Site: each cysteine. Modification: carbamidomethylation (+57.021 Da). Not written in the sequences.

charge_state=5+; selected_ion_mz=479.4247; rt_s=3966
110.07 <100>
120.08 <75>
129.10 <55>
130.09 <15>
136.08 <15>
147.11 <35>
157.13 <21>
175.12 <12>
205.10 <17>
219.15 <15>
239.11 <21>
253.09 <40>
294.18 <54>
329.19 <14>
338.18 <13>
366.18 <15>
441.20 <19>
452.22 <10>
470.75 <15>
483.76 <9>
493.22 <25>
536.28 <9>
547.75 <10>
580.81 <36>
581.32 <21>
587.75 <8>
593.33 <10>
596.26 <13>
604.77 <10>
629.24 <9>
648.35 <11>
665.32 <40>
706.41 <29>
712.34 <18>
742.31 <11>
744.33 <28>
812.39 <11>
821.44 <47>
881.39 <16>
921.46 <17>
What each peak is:
y1+: 175.12
y2+: 338.18
y3+: 452.22
y5+: 744.33
y6+: 881.39
y6++: 441.20
y8++: 547.75
y9++: 604.77
b2+: 239.11
b5+: 629.24
b6+: 742.31
b8++: 493.22
y9-NH3++: 596.26
imm. H: 110.07
imm. Y: 136.08
Rank 1: THM[Oxidation]QDLKDVTNNVHYENYR (prob. 99%)
Mods: oxidation on M3
Bonds covered: 11 of 18
Protein: Septin-7 (Septin7, O55131)
Residues: 291-309
Taxon: Mus musculus
Measured neutral mass: 2392.087 Da
Order not fixed by the main ion series: T1-H2, M3-D5, K7-D8, V9-T10, N12-V13, Y15-E16
Probably mixed in: HDIIGEFK, 2+, precursor 479.75. Ions: y1+ 147.11, b2+ 253.09, y2+ 294.18, b3+ 366.18, b5+ 536.28, y5+ 593.33, b6+ 665.32, y6+ 706.41, b7+ 812.39, y7+ 821.44

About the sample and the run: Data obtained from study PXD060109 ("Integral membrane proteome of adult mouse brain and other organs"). The biological material was derived from Mus musculus. Proteolysis was carried out with trypsin.